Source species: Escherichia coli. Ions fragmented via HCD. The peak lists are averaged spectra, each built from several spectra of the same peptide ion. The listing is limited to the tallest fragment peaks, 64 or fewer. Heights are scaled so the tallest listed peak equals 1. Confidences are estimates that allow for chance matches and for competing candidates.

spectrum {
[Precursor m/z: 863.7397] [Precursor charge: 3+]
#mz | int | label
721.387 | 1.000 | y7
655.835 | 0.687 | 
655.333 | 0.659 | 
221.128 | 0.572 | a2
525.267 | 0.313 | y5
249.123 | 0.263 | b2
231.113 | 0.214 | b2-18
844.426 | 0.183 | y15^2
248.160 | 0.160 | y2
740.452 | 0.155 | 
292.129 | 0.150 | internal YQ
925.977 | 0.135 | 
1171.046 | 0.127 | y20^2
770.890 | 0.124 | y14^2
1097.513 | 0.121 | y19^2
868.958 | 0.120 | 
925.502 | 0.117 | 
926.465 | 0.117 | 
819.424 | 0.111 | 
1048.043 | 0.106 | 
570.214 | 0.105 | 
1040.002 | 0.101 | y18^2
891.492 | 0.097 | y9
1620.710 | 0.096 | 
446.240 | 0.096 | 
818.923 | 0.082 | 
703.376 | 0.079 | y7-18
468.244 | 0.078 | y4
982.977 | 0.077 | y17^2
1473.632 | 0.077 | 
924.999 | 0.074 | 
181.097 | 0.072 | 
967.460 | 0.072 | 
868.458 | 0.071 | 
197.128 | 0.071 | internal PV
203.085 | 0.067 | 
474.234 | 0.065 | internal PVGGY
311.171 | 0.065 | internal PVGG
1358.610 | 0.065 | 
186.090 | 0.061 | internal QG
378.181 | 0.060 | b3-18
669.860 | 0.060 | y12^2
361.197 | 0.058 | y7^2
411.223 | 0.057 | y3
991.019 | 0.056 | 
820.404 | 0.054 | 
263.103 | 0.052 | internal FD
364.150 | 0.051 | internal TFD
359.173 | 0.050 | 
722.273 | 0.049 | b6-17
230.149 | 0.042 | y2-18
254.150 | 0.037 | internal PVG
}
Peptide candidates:
1. FTFDNNYFSDRYQGIPVGGYTK - very high
Mods: none
Chemical formula: C120H165N29O36
Cleavages seen: 13 of 21
Protein match: UDP-galactopyranose mutase (glf, P37747)
Location: 175-196
Taxon: Escherichia coli
Residues whose order the peaks leave open: F1-T2, N6-Y7, S9-D10, R11-Q13, G14-I15, P16-V17, T21-K22